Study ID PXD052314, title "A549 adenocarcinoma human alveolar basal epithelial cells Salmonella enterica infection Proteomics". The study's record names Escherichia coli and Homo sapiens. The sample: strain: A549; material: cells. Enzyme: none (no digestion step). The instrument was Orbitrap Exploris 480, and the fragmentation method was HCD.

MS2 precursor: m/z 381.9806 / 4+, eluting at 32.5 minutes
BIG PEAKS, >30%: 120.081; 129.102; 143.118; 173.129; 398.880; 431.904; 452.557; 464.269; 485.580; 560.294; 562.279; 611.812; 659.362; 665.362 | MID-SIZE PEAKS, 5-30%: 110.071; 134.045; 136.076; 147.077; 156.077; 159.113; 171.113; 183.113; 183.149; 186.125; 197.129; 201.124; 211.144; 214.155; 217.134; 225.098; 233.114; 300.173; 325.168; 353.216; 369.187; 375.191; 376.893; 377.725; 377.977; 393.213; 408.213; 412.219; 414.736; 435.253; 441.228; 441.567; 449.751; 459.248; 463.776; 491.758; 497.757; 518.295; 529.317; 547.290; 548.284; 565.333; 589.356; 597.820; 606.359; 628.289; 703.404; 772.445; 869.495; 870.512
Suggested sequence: KSVNVKPLVTHRF (prob. 90%)
Mods: none | Formula: C70H117N21O17 | Mass error: -0.2 ppm | Bond coverage: 5 of 12 | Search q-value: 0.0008 | Protein match: Sorbitol dehydrogenase (SORD, Q00796) | Protein's organism: Homo sapiens | Measured neutral mass: 1523.893 Da | Residues the ladder does not order: K1-K6, H11-F13
Peak annotations: Imm-H = 110.071, Imm-F = 120.081, p-NH3⁴⁺ = 377.725, p-NH3⁴⁺ M+1 = 377.977, b4-NH3 = 412.219, y7²⁺ = 435.253, y3 = 459.248, y4 = 560.294, y5 = 659.362, y6 = 772.445, y7 = 869.495